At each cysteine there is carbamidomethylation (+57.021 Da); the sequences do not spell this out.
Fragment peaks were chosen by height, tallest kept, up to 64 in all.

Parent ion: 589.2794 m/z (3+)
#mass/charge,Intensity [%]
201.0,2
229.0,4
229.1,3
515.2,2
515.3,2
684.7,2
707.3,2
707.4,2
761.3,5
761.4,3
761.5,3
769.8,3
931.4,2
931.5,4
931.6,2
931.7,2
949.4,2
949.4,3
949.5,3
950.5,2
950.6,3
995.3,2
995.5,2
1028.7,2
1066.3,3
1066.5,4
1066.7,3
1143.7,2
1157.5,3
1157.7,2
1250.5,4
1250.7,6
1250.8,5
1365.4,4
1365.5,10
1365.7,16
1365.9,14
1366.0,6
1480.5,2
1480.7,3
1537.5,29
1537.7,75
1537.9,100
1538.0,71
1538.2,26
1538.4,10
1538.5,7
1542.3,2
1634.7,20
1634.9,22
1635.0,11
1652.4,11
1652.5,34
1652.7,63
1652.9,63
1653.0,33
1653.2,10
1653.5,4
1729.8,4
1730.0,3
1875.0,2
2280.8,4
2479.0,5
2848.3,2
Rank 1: IDGDDALAVDREDFSK
Confidence in the match: fairly confident, 90%
PTMs: none
Explained intensity: 29%
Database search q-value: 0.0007
Protein match: Methylenetetrahydrofolate--tRNA-(uracil-5-)-methyltransferase TrmFO 2 (trmFO2, Q6MTB4)
Protein positions: 88-103
Neutral mass: 1764.816 Da
Order not shown by the fragments: A6-L7, V9-K16
Matched peaks: b(2) (229.0), y(14)(2+) (769.8), y(8) (995.5), y(9) (1066.5), y(11) (1250.7), y(12) (1365.7), y(13) (1480.7), y(14) (1537.9), y(15)-H2O (1634.9), y(15) (1652.9)

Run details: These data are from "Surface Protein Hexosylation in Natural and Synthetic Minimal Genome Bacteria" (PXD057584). Species listed for the study: Mycoplasmoides genitalium G37 and Mycoplasma mycoides subsp. capri str. GM12. Experimental condition: strain: JCVI-Syn3A; material: membrane-enriched cell fraction; genotype: synthetic minimal genome; medium: SP4 medium with 3 mg/mL maltose; time: stationary phase; extract: trypsin/Lys-C digest, C18 cleanup. Protease used: trypsin. Spectrometer: LTQ Orbitrap Velos Pro. MS2 resolution: low (0.5 m/z tolerance).